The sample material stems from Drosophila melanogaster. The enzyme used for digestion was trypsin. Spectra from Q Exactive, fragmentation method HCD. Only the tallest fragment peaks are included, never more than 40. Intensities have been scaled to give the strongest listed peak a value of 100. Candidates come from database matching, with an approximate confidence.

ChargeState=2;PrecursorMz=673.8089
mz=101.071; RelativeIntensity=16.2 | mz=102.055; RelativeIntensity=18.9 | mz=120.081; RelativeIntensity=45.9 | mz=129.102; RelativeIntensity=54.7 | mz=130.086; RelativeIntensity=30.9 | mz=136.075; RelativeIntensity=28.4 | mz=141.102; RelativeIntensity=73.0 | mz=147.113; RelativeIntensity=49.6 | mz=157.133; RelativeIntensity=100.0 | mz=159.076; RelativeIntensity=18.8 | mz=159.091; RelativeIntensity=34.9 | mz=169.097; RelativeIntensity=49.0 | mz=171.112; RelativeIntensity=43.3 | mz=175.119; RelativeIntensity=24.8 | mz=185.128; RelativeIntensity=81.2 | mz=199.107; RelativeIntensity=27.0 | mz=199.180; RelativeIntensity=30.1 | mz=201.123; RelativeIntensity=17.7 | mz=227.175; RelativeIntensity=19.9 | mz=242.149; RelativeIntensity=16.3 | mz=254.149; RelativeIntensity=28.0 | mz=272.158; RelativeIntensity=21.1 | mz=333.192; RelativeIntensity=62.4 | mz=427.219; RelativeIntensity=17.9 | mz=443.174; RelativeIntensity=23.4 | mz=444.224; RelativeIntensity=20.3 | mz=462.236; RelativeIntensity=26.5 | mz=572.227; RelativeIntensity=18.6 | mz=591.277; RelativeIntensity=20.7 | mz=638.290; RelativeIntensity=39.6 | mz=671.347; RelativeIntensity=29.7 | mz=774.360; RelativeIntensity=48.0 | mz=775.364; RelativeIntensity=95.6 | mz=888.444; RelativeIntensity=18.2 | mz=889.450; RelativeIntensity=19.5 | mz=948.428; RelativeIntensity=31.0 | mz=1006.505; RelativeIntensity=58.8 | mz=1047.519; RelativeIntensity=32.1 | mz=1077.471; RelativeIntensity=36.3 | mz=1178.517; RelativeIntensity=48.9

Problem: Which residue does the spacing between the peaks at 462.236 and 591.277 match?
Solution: The distance between the peaks is 129.041, which fits the residue mass of glutamate (E), 129.043.

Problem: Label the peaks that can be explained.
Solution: y1+ 147.11, y2+ 333.19, y3+ 462.24, y4+ 591.28, y7+ 948.43, y8+ 1077.47, y9+ 1178.52, y10++ 638.29, b2+ 169.10, y1-H2O+ 129.10, y1-NH3+ 130.09, y3-H2O+ 444.22, a2+ 141.10, a3+ 242.15, int. PTED 443.17, Imm-E 102.06, Imm-W 159.09

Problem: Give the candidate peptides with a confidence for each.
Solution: APTEDEIEEWK, almost certain, 99%